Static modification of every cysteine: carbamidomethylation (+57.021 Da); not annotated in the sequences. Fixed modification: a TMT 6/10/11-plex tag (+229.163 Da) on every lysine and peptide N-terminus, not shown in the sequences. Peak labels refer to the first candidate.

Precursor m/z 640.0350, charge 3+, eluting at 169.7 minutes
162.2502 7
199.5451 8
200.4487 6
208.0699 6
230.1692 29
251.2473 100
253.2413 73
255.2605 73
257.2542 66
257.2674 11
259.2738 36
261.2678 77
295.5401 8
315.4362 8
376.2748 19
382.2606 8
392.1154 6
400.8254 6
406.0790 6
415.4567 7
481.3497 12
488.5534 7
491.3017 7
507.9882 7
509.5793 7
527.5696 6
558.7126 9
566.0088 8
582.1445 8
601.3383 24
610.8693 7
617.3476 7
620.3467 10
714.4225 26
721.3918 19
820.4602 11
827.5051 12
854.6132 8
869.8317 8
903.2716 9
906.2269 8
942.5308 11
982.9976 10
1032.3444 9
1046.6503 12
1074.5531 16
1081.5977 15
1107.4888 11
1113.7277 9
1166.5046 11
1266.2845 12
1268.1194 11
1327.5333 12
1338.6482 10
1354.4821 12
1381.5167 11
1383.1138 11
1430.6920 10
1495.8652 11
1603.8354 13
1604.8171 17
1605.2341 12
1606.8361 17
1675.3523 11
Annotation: 376.2748 y1 +K | 491.3017 y2 +D | 620.3467 y3 +E | 721.3918 y4 +T | 820.4602 y5 +V | 601.3383 b3 +LEE | 714.4225 b4 +L | 827.5051 b5 +L | 942.5308 b6 +D | 1074.5531 y7-NH3 | 1081.5977 b7-NH3 | 230.1692 whole tag
Hits:
- LEELLDRVTEDK: 99%
Chemical formula: C78[13C]8H146N18[15N]2O28 | Calculated mass: 1917.0825 Da | Mass error: +0.4 ppm | Cleavages seen: 9 of 11 | Precursor neutral mass: 1917.083 Da | Order not fixed by the main ion series: L1-E3

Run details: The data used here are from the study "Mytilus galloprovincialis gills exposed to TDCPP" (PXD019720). Sample: Mytilus galloprovincialis. Experimental condition: run type: fraction series; material: gills; mixed conditions: control, solvent control (acetone) and TDCPP 10 µg/L at 7 and 28 days; extract: high pH reversed-phase peptide fraction; fraction: fraction 4. The sample was digested using trypsin. The spectra were recorded on LTQ Orbitrap Elite.